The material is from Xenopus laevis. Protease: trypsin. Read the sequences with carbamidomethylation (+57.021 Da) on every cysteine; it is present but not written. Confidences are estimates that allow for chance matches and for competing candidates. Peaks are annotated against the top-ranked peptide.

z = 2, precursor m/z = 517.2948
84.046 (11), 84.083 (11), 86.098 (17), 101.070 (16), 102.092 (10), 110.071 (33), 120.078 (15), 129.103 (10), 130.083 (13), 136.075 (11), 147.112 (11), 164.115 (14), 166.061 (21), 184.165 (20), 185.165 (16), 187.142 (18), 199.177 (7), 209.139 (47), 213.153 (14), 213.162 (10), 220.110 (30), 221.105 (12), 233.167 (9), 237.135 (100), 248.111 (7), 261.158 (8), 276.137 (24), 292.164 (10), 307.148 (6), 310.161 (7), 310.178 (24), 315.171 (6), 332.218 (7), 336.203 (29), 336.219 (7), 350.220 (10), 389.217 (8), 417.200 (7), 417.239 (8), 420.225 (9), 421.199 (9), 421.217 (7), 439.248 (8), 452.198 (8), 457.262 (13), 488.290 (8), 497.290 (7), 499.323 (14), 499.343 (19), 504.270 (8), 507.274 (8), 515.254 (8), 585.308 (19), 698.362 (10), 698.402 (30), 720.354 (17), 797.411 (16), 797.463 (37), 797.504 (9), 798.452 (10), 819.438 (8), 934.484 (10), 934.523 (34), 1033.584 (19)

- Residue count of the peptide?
  Length: 8 residues.

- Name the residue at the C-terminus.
  Lysine (K)

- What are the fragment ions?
  y1 (147.112), y2 (310.178), y4 (585.308), y5 (698.402), y6 (797.463), y7 (934.523), b2 (237.135), b3 (336.203), y1-H2O (129.103), y1-NH3 (130.083), y2-H2O (292.164), y3-H2O (420.225), y3-NH3 (421.199), a2 (209.139), precursor (1033.584), int. VI-CO (185.165), int. VI (213.162), int. IF-CO (233.167), int. IF (261.158), int. FQ (276.137), int. HVI (350.220), int. IFQ (389.217), int. VIFQ (488.290), int. HVIF (497.290), immonium Q-NH3 (84.046), immonium K-NH3 (84.083), immonium L/I (86.098), immonium Q (101.070), immonium H (110.071), immonium Y (136.075), y6 isotope (798.452)

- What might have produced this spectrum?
  VHVIFQYK - probable, 90%

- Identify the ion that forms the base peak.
  The annotation at m/z 237.135 is b2, which stands for the first 2 residues (VH), charge 1+.